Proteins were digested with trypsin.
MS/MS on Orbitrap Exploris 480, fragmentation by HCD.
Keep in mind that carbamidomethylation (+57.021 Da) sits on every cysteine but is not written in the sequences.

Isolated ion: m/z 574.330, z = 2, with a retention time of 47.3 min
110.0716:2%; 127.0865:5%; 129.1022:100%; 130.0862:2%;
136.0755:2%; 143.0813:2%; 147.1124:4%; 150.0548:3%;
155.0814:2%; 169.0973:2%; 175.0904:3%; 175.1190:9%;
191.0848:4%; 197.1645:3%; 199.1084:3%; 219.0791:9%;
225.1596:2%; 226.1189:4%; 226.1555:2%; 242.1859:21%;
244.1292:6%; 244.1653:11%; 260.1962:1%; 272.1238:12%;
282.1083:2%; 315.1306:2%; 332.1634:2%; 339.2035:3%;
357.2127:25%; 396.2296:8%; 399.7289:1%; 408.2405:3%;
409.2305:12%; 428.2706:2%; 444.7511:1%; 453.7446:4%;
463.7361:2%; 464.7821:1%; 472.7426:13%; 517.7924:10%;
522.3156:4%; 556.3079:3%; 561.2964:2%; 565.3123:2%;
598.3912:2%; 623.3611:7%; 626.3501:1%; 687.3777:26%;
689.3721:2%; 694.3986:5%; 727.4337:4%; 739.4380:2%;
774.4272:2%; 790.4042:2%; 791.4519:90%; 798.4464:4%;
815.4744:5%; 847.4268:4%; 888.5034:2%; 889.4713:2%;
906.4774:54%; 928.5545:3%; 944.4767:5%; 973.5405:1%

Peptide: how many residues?
10 residues.

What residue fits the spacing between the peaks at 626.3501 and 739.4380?
Observed 113.0879, residue mass 113.0841, matched to leucine or isoleucine (L/I).

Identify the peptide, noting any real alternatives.
IKDPATLPHR, 99%

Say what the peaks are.
175.1190: y1
409.2305: y3
522.3156: y4
623.3611: y5
694.3986: y6
791.4519: y7
396.2296: y7^2
906.4774: y8
453.7446: y8^2
517.7924: y9^2
242.1859: b2
357.2127: b3
626.3501: b6
739.4380: b7
973.5405: b9
774.4272: y7-NH3
225.1596: b2-NH3
339.2035: b3-H2O
169.0973: int(PA)
244.1292: int(KD)
110.0716: imm H

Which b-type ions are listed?
b2, b3, b6, b7 and b9.

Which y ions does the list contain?
y1, y3, y4, y5, y6, y7, y8 and y9.

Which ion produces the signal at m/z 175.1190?
m/z 175.1190 is labelled y1, which refers to the last residue (R), charge 1+.

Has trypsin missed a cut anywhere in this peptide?
Uncut after K2; total 1.